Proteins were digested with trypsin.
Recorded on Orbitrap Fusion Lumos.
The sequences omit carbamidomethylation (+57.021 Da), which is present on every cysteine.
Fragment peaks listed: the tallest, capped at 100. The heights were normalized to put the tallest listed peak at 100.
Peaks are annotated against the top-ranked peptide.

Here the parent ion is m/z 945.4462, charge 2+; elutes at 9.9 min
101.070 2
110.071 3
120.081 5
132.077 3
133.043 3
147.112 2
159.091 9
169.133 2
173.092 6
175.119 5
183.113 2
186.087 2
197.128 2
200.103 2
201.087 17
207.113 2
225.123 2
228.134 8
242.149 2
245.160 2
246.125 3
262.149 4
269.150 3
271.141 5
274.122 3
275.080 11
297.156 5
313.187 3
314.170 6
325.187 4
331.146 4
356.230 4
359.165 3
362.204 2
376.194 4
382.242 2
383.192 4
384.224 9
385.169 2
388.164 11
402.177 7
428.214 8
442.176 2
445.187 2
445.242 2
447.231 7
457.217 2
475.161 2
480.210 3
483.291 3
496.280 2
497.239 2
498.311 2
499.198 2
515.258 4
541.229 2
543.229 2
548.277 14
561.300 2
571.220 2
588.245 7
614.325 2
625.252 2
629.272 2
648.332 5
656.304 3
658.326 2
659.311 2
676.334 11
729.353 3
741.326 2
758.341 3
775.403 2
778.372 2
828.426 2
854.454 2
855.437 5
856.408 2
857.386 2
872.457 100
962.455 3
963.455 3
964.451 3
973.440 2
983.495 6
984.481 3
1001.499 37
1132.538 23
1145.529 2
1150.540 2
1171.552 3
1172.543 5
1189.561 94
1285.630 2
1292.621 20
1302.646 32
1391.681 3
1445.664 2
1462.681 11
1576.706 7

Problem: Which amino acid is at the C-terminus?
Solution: It is arginine (R).

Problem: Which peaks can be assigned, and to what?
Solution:
y1	175.119
y2	262.149
y3	376.194
y4	447.231
y5	548.277
y6	676.334
y7	775.403
y8	872.457
y9	1001.499
y10	1132.538
y11	1189.561
y12	1302.646
y13	1462.681
y14	1576.706
b2	201.087
b3	314.170
b4	428.214
b5	588.245
b7	758.341
y3-NH3	359.165
y6-H2O	658.326
y6-NH3	659.311
y8-H2O	854.454
y8-NH3	855.437
y9-H2O	983.495
y9-NH3	984.481
y11-H2O	1171.552
y11-NH3	1172.543
y12-NH3	1285.630
y13-NH3	1445.664
b5-NH3	571.220
b7-NH3	741.326
a2	173.092
internal PV-CO	169.133
internal AN	186.087
internal PV	197.128
internal LN	228.134
internal CL-CO	246.125
internal CL	274.122
internal NC	275.080
internal PVQ	325.187
internal LNC	388.164
internal NCLG	445.187
imm(Q)	101.070
imm(C(cam))	133.043

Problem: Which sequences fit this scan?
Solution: AELNCLGMEPVQTANSR [99%]